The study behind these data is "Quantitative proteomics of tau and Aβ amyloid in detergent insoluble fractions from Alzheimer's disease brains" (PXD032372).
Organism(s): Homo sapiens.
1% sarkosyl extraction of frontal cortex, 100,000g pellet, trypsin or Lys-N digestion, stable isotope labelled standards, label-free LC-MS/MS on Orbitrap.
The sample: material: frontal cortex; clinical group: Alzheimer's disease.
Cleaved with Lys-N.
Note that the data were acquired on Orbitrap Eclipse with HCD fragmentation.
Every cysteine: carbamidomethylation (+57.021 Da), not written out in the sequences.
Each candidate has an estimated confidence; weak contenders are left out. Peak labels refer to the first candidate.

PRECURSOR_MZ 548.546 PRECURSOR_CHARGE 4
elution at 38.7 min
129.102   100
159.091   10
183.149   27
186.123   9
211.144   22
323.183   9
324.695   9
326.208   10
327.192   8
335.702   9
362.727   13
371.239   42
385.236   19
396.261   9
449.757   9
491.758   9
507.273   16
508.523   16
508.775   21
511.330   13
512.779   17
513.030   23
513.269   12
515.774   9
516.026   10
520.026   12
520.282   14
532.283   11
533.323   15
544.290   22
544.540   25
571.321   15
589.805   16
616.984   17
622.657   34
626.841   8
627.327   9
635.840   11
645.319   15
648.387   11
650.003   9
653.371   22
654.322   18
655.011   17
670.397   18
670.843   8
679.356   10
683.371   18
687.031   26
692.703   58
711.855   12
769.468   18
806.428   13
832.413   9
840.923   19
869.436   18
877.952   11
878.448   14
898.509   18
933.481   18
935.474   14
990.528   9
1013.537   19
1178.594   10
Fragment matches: imm(W) at 159.091; b2 at 186.123; y2-H2O at 211.144; int HGK at 323.183; y6^2 at 324.695; y3 at 326.208; b7-NH3^2 at 327.192; b7^2 at 335.702; b8^2 at 385.236; int GKPL at 396.261; b9^2 at 449.757; b10^2 at 507.273; y5 at 511.330; p-NH3^4 at 544.290; p-NH3^4 13C at 544.540; b11^2 at 571.321; b17^3 at 622.657; b12-H2O^2 at 626.841; b12-NH3^2 at 627.327; b12^2 at 635.840; y6 at 648.387; b7-NH3 at 653.371; b18^3 at 655.011; b7 at 670.397; b13-NH3^2 at 670.843; b13^2 at 679.356; b19^3 at 692.703; y12^2 at 711.855; b8 at 769.468; b15-NH3^2 at 832.413; b15^2 at 840.923; b16^2 at 869.436; b9 at 898.509; b17^2 at 933.481; b10 at 1013.537
What it could be:
- KGRGITGVEDKESWHGKPLP (99%)
Matched intensity: 50% | Protein's organism: Homo sapiens | Residues whose order the peaks leave open: K1-G2, R3-G7